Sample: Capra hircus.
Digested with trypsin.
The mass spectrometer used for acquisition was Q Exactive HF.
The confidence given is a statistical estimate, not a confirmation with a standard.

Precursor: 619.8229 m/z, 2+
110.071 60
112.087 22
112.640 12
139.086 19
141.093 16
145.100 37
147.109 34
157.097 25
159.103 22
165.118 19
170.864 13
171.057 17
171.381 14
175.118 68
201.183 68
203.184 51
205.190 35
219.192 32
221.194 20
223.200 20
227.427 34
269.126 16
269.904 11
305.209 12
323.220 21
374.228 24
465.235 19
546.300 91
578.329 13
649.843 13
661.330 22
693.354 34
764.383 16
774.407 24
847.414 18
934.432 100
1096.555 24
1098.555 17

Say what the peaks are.
112.087 -> Imm-R-NH3 | 175.118 -> y1 | 465.235 -> b1 | 546.300 -> y5 | 578.329 -> b2 | 661.330 -> y6 | 693.354 -> b3 | 764.383 -> b4 | 774.407 -> y7 | 847.414 -> b5-H2O

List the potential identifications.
{"[iTRAQ8plex]-C[Carbamidomethyl]LDATAQR": "fairly confident"}

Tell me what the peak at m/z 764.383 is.
m/z 764.383 is b4: the first 4 residues (CLDA), charge 1+.